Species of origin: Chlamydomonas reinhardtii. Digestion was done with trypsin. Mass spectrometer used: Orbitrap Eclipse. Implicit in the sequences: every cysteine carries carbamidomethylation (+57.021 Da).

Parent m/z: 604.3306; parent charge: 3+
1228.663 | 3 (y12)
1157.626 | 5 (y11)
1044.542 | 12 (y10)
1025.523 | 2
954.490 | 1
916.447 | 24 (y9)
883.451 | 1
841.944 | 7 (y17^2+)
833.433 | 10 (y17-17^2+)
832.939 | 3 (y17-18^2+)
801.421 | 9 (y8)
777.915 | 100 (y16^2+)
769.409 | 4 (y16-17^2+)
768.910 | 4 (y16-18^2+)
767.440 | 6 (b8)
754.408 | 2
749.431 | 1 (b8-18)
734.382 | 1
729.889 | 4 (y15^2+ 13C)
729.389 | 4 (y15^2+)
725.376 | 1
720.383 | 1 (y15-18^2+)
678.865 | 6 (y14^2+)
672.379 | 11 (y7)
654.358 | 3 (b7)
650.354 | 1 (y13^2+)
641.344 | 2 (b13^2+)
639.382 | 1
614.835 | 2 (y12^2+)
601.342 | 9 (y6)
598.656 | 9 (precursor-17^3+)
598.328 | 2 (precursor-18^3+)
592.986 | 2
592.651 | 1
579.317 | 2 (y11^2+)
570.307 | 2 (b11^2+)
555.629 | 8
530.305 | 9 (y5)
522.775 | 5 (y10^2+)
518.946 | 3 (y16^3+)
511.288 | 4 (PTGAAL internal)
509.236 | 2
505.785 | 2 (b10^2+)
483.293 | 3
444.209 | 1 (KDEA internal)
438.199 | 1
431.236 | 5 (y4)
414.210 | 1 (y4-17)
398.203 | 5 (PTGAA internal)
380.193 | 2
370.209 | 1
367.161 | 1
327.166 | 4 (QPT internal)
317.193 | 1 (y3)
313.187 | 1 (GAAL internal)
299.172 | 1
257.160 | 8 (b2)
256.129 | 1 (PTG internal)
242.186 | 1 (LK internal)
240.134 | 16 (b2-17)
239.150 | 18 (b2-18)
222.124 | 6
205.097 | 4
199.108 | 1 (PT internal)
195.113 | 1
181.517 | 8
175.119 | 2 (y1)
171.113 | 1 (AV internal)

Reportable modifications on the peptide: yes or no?
The answer is no.

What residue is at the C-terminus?
Arginine (R)

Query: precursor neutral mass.
The expression (m/z − 1.00728) × 3 evaluates to 1809.970 Da.

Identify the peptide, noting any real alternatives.
1) KQPTGAALKDEAAVNAAR (0.99)